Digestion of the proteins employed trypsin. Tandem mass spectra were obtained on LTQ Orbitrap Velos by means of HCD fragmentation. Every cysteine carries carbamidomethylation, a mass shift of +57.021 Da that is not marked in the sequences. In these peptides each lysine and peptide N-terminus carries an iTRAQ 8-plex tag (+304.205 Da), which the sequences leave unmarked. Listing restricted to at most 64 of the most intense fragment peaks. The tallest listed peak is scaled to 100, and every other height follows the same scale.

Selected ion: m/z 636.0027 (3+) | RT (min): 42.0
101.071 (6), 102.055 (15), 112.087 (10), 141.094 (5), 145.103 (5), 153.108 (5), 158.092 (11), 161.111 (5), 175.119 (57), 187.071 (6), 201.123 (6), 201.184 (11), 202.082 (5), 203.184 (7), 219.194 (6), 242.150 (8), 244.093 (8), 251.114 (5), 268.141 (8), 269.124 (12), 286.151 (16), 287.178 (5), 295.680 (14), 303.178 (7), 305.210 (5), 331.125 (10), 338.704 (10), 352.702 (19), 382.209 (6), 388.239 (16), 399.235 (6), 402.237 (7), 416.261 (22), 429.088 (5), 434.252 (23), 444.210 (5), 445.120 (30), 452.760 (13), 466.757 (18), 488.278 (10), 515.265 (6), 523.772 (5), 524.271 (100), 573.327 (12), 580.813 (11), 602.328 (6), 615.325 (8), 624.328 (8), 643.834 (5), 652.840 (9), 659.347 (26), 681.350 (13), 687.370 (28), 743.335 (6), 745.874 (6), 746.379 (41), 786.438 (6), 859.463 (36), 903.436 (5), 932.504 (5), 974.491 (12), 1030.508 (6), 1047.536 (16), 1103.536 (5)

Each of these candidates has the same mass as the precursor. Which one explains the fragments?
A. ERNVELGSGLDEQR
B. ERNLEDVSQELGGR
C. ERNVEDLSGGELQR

Option C. Matches among the b and y ions: 10 for A, 9 for B and 22 for C.

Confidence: high, 99%
Annotation: immonium Q (101.071), immonium E (102.055), immonium R-NH3 (112.087), y1-NH3 (158.092), y1 (175.119), internal GE (187.071), internal LS (201.123), internal SGG (202.082), internal LQ (242.150), internal GGE (244.093), y2-NH3 (286.151), b2²⁺ (295.680), y2 (303.178), cleaved tag (305.210), internal SGGE (331.125), b3²⁺ (352.702), y3-NH3 (399.235), b4²⁺ (402.237), y3 (416.261), b1 (434.252), b5²⁺ (466.757), b6-H2O²⁺ (515.265), b6²⁺ (524.271), b2-NH3 (573.327), b7²⁺ (580.813), y5 (602.328), b8-H2O²⁺ (615.325), b8²⁺ (624.328), b9-H2O²⁺ (643.834), b9²⁺ (652.840), y6 (659.347), b10²⁺ (681.350), b3-NH3 (687.370), b11²⁺ (745.874), y7 (746.379), b4-NH3 (786.438), y8 (859.463), b5 (932.504), y9 (974.491), b6-NH3 (1030.508), b6 (1047.536), y10 (1103.536)